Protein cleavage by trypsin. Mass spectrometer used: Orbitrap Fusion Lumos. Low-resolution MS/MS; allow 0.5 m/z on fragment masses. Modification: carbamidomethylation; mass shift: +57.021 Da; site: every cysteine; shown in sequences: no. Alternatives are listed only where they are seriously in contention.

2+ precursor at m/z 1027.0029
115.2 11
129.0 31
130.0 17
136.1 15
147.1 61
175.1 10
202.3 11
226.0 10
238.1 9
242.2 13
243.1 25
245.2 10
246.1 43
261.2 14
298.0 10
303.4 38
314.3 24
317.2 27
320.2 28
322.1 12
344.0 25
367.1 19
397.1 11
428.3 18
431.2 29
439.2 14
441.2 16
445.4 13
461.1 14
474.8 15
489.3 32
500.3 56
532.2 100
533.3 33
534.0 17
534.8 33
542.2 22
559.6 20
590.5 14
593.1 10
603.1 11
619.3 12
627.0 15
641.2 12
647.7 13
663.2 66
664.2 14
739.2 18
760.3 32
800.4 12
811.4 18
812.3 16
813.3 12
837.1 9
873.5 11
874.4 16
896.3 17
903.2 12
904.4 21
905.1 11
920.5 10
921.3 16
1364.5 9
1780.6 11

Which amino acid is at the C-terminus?
Lysine (K)

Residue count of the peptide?
17 amino acid residues.

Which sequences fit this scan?
YRPDMPCFLLSNQNAVK - very high, 99%

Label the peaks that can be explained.
129.0 y1-H2O | 147.1 y1 | 246.1 y2 | 317.2 y3 | 320.2 b2 | 428.3 y8-H2O^2+ | 431.2 y4 | 532.2 b4 | 533.3 b4 isotope | 542.2 y5-NH3 | 663.2 b5 | 664.2 b5 isotope | 760.3 y7 or b6 | 873.5 y8 | 903.2 b7-NH3 | 904.4 b15^2+

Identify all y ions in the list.
y1, y2, y3, y4 and y8.

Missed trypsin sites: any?
No missed cleavages.